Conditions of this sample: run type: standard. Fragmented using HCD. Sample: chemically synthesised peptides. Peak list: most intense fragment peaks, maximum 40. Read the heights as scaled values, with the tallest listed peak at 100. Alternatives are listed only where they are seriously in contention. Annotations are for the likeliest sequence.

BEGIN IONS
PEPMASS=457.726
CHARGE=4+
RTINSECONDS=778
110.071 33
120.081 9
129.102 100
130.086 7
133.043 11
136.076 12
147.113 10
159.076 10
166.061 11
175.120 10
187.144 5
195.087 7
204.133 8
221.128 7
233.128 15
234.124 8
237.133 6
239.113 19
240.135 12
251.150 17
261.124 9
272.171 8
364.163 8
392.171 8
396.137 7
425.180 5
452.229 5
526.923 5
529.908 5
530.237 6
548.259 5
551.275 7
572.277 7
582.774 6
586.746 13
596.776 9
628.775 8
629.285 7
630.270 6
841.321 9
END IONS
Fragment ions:
ion	m/z
y1+	147.113
y9++	596.776
y14+++	572.277
b2+	251.150
y1-H2O+	129.102
y1-NH3+	130.086
imm(H)	110.071
imm(C(cam))	133.043
Top hit: IHAGEKPITC(cam)EEC(cam)RK
Posterior probability: 90%
PTMs: carbamidomethylation on C10 and carbamidomethylation on C13; Elemental formula: C75H126N24O25S2; Monoisotopic mass: 1826.8767 Da; Explained intensity: 42%; Residues the ladder does not order: A3-K6, P7-R14